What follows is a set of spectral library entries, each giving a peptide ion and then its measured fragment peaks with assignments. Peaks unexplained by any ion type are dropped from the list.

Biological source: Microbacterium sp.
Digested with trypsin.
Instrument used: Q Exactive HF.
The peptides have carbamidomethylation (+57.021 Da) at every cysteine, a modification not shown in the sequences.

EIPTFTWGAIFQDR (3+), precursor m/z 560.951
565.274  1.00 [y4],
215.139  0.83 [a2],
806.415  0.43 [y7],
120.081  0.34 [Imm-F],
159.091  0.31 [Imm-W],
175.119  0.30 [y1],
678.357  0.26 [y5],
992.492  0.15 [y8],
418.202  0.13 [y3],
129.067  0.12 [GA internal],
199.107  0.11 [PT internal],
181.096  0.10 [PT-H2O internal],
749.398  0.09 [y6],
171.113  0.09 [PT-CO internal]
Certainty: 99%